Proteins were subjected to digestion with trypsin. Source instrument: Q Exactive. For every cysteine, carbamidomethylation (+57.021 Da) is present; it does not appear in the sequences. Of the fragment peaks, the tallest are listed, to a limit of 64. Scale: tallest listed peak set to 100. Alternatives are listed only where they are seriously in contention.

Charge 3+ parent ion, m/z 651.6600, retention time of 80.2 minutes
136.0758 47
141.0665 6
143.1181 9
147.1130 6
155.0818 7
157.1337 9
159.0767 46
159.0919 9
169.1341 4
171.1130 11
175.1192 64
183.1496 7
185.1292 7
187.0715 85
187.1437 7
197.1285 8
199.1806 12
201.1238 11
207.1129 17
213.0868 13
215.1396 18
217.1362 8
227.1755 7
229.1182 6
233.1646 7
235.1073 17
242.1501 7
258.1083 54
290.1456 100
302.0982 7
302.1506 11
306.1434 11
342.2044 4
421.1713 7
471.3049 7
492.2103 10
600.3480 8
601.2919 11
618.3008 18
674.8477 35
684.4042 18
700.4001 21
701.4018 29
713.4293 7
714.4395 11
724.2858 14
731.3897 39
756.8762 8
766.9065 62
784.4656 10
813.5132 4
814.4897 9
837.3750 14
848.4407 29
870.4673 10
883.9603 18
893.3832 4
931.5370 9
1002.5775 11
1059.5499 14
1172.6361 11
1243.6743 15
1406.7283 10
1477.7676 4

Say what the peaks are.
- y1+ +R, 175.12
- y2+ +D, 290.15
- y5+ +PVD, 601.29
- y10++, 618.30
- y11++ +I, 674.85
- y12++ +I, 731.39
- y13++ +A, 766.91
- y14++ +Y, 848.44
- y15++ +A, 883.96
- b2+ +DA, 187.07
- b3+ +A, 258.11
- b4+ +Y, 421.17
- b5+ +A, 492.21
- a2+, 159.08
- int. AI-CO, 157.13
- int. PV-CO, 169.13
- int. AI, 185.13
- int. PV, 197.13
- int. II-CO, 199.18
- int. IS, 201.12
- int. AY-CO, 207.11
- int. II, 227.18
- int. EV, 229.12
- int. AY, 235.11
- int. AAY, 306.14
- Imm-Y, 136.08

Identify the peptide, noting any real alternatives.
DAAYAIISEVYRPVDDR
P(correct): 0.99
Close rivals: none
Probable second peptide in the scan: HDLDQDIIAFALEKPAR, charge 3, m/z 651.35; its peaks: y4+ 471.30, y5+ 600.35, y6+ 713.43, b6+ 724.29, y7+ 784.47, b7+ 837.38, y8+ 931.54, y9+ 1002.58